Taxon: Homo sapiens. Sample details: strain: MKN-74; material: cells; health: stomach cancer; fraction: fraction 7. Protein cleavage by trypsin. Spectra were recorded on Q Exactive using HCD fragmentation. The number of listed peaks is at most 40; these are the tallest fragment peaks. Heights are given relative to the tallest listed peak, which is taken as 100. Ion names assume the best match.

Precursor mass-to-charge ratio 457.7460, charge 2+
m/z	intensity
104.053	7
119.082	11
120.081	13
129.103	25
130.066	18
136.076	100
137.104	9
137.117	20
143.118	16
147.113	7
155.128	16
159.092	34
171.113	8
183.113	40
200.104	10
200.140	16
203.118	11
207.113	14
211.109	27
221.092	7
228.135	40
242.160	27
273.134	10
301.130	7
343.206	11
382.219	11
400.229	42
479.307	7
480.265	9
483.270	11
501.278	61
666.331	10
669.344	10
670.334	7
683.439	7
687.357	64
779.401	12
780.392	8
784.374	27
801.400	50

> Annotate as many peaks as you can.
155.128 → y1
242.160 → y2
343.206 → y3
400.229 → y4
501.278 → y5
687.357 → y6
801.400 → y7
228.135 → b2
137.117 → y1-H2O
382.219 → y4-H2O
483.270 → y5-H2O
669.344 → y6-H2O
670.334 → y6-NH3
784.374 → y7-NH3
211.109 → b2-NH3
200.140 → a2
273.134 → internal NW-CO
301.130 → internal NW
159.092 → imm W

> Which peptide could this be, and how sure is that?
LNWTGTSK[Label:13C(6)15N(2)]
Probability correct: 99%